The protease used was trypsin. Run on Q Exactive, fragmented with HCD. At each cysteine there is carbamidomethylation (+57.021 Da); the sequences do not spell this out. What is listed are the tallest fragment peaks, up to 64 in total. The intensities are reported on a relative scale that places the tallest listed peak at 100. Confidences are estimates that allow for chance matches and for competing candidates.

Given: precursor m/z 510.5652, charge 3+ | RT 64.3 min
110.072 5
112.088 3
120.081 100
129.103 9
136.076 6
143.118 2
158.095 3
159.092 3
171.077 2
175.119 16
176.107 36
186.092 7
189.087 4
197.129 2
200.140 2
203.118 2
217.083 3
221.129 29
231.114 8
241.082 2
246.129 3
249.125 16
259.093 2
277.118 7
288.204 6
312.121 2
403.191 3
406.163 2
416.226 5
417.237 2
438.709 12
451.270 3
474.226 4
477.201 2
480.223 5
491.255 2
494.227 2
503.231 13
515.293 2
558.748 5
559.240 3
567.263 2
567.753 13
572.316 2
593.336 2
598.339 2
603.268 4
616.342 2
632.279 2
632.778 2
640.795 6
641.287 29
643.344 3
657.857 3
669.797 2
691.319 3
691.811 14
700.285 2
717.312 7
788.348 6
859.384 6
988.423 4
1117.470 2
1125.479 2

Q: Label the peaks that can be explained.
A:
* 112.09 = imm R-NH3
* 120.08 = imm F
* 158.10 = y(1)-NH3
* 175.12 = y(1)
* 221.13 = a(2)
* 231.11 = b(2)-H2O
* 241.08 = internal Q[+0.9840]E-H2O
* 246.13 = y(3)++
* 249.13 = b(2)
* 259.09 = internal Q[+0.9840]E
* 277.12 = internal FQ[+0.9840]
* 403.19 = y(6)++
* 406.16 = internal FQ[+0.9840]E
* 438.71 = y(7)++
* 474.23 = y(3)-NH3
* 477.20 = internal FQ[+0.9840]EA
* 491.26 = y(3)
* 494.23 = y(8)-H2O++
* 503.23 = y(8)++
* 558.75 = y(9)-H2O++
* 559.24 = y(9)-NH3++
* 567.75 = y(9)++
* 603.27 = y(4)-NH3
* 632.28 = y(10)-H2O++
* 632.78 = y(10)-NH3++
* 641.29 = y(10)++
* 691.81 = y(11)++
* 717.31 = y(5)-NH3
* 788.35 = y(6)-NH3
* 859.38 = y(7)-NH3
* 988.42 = y(8)-NH3
* 1117.47 = y(9)-NH3

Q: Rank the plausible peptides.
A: FTFQ[+0.9840]EAANECRR
How sure: 0.99

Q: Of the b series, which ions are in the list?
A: b2.

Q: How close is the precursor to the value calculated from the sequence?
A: Compared with the calculated m/z (510.5649), the error amounts to +0.6 ppm.

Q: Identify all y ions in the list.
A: y1, y3, y6, y7, y8, y9, y10 and y11.

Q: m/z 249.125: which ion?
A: The peak at m/z 249.125 is assigned to b(2), which represents the first 2 residues (FT), charge 1+.